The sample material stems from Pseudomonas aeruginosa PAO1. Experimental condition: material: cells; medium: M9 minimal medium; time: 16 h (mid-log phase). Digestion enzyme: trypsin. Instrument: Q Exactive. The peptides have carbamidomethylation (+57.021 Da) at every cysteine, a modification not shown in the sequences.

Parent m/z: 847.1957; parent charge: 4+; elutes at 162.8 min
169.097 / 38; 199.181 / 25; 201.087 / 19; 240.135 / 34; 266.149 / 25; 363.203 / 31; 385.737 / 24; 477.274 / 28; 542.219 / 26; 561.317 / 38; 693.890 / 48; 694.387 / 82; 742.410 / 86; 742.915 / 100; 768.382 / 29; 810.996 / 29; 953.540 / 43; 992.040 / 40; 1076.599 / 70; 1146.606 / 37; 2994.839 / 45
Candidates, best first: {"LLPGDGSQPPALPAASEAETPPPAPAPSPLAELAR": 0.60, "something unlisted": 0.40}
Neutral mass: 3384.754 Da
Fragment annotation:
y9: 953.540
y9^2: 477.274
y11^2: 561.317
y14^2: 693.890
y15^2: 742.410
b8: 768.382
b12: 1146.606
a2: 199.181
PAA internal: 240.135
PPA internal: 266.149
PPPA internal: 363.203
PGDGSQ internal: 542.219
y15^2 M+1: 742.915